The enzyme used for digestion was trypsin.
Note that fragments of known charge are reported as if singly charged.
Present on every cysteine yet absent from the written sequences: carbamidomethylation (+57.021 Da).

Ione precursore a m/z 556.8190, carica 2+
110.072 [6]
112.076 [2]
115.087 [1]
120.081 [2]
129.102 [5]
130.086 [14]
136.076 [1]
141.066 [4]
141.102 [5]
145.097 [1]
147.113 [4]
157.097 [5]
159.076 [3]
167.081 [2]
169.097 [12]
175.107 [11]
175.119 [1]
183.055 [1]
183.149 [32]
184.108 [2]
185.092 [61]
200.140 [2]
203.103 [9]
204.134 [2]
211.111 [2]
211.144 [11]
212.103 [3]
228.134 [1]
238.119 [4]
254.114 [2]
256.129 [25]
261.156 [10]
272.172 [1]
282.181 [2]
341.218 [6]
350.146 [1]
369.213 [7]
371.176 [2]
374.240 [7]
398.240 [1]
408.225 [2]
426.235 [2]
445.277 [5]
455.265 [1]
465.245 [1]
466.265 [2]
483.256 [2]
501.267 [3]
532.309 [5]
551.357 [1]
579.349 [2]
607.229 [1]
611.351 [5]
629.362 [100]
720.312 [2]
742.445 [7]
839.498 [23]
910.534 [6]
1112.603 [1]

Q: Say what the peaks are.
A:
ion	m/z
y1 +K	147.113
y2 +G	204.134
y3 +G	261.156
y4 +L	374.240
y5 +A	445.277
y6 +S	532.309
y7 +P	629.362
y8 +I	742.445
y9 +P	839.498
y10 +A	910.534
b2 +TT	203.103
y1-H2O	129.102
y1-NH3	130.086
y7-H2O	611.351
b2-H2O	185.092
b3-H2O	256.129
b5-H2O	466.265
a2	175.107
internal-SA-H2O	141.066
internal-AP-CO	141.102
internal-SA	159.076
internal-AP	169.097
internal-PI-CO	183.149
internal-PI	211.144
internal-LGG	228.134
internal-API	282.181
internal-IPSA	369.213
internal-PSALG	426.235
internal-PSALGG	483.256
internal-PIPSAL	579.349

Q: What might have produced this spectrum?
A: TTAPIPSALGGK
Est. probability: 99%
Other possibilities: nothing close

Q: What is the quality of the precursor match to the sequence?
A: The m/z calculates to 556.8191, so the error is -0.2 ppm.

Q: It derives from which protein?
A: 26S proteasome non-ATPase regulatory subunit 1 (LOC118267453, A0A2H1W0Q6, Spodoptera frugiperda), residues 271 to 282.

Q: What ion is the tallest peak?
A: m/z 629.362: y7, the last 7 residues (PSALGGK), charge 1+.